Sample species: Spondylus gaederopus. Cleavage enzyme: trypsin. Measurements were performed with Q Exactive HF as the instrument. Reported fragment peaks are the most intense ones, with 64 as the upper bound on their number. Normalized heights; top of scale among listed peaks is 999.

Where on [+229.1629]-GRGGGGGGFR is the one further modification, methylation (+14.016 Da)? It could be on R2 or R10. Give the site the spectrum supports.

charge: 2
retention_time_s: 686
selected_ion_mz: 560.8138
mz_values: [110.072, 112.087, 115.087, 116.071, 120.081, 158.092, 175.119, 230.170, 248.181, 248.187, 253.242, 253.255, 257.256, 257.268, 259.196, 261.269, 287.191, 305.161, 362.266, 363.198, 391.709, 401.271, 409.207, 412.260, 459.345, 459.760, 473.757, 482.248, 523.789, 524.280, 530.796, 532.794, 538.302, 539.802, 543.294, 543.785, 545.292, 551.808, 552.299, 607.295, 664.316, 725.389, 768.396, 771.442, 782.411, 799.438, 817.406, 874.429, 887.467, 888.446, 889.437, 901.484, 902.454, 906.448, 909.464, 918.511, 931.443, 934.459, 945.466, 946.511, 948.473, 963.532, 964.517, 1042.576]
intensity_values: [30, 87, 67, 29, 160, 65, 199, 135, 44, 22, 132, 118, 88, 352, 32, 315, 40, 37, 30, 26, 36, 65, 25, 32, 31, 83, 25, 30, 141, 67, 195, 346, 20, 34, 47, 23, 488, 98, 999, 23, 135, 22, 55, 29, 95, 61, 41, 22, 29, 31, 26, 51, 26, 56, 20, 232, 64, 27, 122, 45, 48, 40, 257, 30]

Looking at y(1) at 175.119, y(8) at 664.316 and b(8) at 799.438, the match is with R2, not with R10. Modified at R2: [+229.1629]-GR[+14.0157]GGGGGGFR.

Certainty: very likely
Ions assigned:
  112.09 imm R-NH3
  120.08 imm F
  158.09 y(1)-NH3
  175.12 y(1)
  230.17 intact tag
  259.20 a(1)
  287.19 b(1)
  305.16 y(2)-NH3
  363.20 b(7)-NH3++
  391.71 b(8)-NH3++
  409.21 y(9)-NH3++
  473.76 b(9)++
  551.81 precursor-H2O++
  552.30 precursor-NH3++
  607.30 y(7)
  664.32 y(8)
  725.39 b(7)-NH3
  771.44 a(8)
  782.41 b(8)-NH3
  799.44 b(8)
  817.41 y(9)-NH3
  918.51 a(9)
  946.51 b(9)